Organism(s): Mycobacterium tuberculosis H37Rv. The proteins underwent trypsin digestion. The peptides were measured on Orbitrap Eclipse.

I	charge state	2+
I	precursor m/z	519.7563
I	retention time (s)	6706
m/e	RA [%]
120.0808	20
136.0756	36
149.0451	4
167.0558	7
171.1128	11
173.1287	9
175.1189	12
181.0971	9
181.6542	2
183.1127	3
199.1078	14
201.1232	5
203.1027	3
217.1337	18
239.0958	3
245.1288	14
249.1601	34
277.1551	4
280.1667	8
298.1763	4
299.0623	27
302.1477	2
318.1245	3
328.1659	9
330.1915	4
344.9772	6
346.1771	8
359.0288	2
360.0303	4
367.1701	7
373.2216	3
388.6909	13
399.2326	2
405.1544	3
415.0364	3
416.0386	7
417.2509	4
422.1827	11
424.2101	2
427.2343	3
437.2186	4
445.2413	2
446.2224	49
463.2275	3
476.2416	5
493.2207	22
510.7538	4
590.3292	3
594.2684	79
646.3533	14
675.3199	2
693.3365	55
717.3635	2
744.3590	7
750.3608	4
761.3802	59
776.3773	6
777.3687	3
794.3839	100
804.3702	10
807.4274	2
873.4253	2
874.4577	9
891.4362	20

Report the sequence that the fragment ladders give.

The precursor m/z of 519.7563 at charge 2+ translates to a neutral mass of 1037.498 Da.

For the y series, read from the C-terminus and start from water plus a proton (19.018):
y1 175.1189: +156.1011 = R
y3 422.1827: +247.0638 = a mass that would fit C(+57.02) + S
y4 493.2207: +71.0380 = A
y5 594.2684: +101.0477 = T
y6 693.3365: +99.0681 = V
y7 794.3839: +101.0474 = T
y8 891.4362: +97.0523 = P
From the final y ion to the full peptide (MH+): 147.07 = F

b fragments, read from the N-terminus, starting with one proton (1.007):
b2 245.1288: +244.1215 = a mass that would fit F + P, or L/I + M
b3 346.1771: +101.0483 = T
b4 445.2413: +99.0642 = V

What the steps support is FPTVTA{247.0638}R; they leave the rest open.

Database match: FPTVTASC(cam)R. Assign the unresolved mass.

247.0638 = SC(cam) (calculated 247.063)
Its calculated mass is 1037.496 Da, and the precursor gives 1037.498.

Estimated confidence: high
Matched peaks: 175.1189 is y1 +R | 422.1827 is y3 +SC(cam) | 493.2207 is y4 +A | 594.2684 is y5 +T | 693.3365 is y6 +V | 794.3839 is y7 +T | 891.4362 is y8 +P | 446.2224 is y8++ | 245.1288 is b2 +FP | 346.1771 is b3 +T | 445.2413 is b4 +V | 318.1245 is y2-NH3 | 405.1544 is y3-NH3 | 675.3199 is y6-H2O | 776.3773 is y7-H2O | 388.6909 is y7-H2O++ | 873.4253 is y8-H2O | 437.2186 is y8-H2O++ | 328.1659 is b3-H2O | 427.2343 is b4-H2O | 217.1337 is a2 | 417.2509 is a4 | 510.7538 is precursor-H2O++ | 171.1128 is int. PT-CO | 173.1287 is int. TV-CO | 181.0971 is int. PT-H2O | 183.1127 is int. TV-H2O | 199.1078 is int. PT | 201.1232 is int. TV | 280.1667 is int. PTV-H2O | 298.1763 is int. PTV | 120.0808 is immonium F